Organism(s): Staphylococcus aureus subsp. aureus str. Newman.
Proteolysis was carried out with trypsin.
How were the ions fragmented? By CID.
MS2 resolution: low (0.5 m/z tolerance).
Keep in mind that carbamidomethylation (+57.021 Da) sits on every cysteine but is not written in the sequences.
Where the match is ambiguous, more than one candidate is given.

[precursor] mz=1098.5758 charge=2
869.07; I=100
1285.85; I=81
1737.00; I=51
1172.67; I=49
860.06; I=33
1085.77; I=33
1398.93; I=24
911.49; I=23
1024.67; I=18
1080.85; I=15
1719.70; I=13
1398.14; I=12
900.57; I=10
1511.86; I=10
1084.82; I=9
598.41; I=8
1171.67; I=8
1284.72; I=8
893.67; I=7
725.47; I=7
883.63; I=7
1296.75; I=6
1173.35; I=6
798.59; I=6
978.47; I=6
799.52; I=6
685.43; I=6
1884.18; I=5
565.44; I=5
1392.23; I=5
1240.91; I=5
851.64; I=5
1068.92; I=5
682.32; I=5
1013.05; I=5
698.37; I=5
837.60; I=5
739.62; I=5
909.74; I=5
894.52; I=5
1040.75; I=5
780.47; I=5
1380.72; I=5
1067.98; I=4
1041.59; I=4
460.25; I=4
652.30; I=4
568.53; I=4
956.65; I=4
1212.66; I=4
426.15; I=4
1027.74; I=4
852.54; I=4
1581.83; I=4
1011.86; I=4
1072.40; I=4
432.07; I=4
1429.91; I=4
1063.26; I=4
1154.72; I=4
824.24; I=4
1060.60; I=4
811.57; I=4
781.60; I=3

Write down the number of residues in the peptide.
21 residues.

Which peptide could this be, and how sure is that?
  MDNVPQLILSGQTNSTALGTK[Label:13C(6)15N(2)] - almost certain, 99%

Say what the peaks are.
598.41,y6
900.57,y9
1085.77,y11
1172.67,y12
1285.85,y13
1398.93,y14
1737.00,y17
869.07,y17²⁺
460.25,b4
798.59,b7
911.49,b8
1024.67,b9
1296.75,b12
1884.18,b18
1154.72,y12-H2O
860.06,y17-H2O²⁺
780.47,b7-H2O
893.67,b8-H2O
1581.83,b15-NH3
1511.86,b14 or y15